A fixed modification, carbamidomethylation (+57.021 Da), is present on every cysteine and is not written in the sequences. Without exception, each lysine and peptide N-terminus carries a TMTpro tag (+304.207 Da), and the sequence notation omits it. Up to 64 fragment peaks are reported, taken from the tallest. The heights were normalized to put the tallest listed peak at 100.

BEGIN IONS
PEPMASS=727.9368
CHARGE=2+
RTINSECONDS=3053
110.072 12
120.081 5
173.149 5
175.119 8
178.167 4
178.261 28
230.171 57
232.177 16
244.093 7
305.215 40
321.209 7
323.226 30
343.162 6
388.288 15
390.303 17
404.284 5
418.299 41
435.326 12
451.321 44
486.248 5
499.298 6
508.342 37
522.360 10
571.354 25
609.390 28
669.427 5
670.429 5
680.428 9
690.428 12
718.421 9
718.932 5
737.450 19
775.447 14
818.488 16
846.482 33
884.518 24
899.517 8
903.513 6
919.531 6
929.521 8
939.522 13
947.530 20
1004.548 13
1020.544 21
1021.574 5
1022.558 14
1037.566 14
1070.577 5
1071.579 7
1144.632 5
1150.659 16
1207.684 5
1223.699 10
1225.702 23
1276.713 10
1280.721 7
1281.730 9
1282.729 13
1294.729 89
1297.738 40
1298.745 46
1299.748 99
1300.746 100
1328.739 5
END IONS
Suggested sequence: IH[+15.9949]FGATGK
Posterior probability: 0.90
Chemical formula: C54[13C]14H109N13[15N]4O17
Theoretical neutral mass: 1453.8538 Da
Share of listed intensity explained: 38%
Bonds covered: 7 of 7
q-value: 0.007
Residues whose order the peaks leave open: none
Fragment matches:
- 451.321: y(1)+
- 508.342: y(2)+
- 609.390: y(3)+
- 680.428: y(4)+
- 737.450: y(5)+
- 884.518: y(6)+
- 1037.566: y(7)+
- 418.299: b(1)+
- 571.354: b(2)+
- 718.421: b(3)+
- 775.447: b(4)+
- 846.482: b(5)+
- 947.530: b(6)+
- 1004.548: b(7)+
- 1020.544: y(7)-NH3+
- 929.521: b(6)-H2O+
- 390.303: a(1)+
- 690.428: a(3)+
- 818.488: a(5)+
- 919.531: a(6)+
- 718.932: prec-H2O++
- 110.072: immonium H
- 120.081: immonium F
- 305.215: tag ion

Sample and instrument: The sample was sourced from Mus musculus. The sample was digested using trypsin. How were the spectra acquired? On Orbitrap Fusion Lumos, using HCD.